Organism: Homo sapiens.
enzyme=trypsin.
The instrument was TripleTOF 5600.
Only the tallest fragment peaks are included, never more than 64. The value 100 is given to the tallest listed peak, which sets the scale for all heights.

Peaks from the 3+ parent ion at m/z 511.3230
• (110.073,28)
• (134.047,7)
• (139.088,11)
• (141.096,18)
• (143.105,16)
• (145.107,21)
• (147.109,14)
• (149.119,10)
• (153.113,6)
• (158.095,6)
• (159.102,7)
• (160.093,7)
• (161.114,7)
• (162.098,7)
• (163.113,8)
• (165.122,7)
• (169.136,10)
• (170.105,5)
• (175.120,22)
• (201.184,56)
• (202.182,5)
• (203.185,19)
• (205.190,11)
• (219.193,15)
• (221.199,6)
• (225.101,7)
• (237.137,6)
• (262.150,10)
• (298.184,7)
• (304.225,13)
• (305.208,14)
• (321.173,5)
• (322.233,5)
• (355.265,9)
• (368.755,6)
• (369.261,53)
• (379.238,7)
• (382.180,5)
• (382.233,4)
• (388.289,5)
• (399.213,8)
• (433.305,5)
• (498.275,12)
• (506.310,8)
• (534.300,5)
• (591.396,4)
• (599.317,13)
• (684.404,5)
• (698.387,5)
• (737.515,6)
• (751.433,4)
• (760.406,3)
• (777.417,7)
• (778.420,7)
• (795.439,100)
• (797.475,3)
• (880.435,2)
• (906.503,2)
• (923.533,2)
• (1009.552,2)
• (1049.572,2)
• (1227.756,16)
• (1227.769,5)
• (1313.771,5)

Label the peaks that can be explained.
Imm-H	110.073
y1-NH3	158.095
y1	175.120
y2	262.150
b1^2+	369.261
y3-NH3	382.180
y3	399.213
y4	498.275
int PVTVH	534.300
y5	599.317
y6	698.387
b1	737.515
y7-NH3	778.420
y7	795.439

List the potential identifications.
[+304.2054]-K[+304.2054]PVTVHSR
Est. probability: 0.99

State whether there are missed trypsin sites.
The peptide contains none.

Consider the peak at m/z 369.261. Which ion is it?
The signal at m/z 369.261 corresponds to b1^2+, namely the first residue (K), charge 2+.

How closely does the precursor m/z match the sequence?
By calculation the m/z is 511.3225, which means an error of +1.0 ppm.

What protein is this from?
Large ribosomal subunit protein eL19 (RPL19, P84098), residues 53 to 60.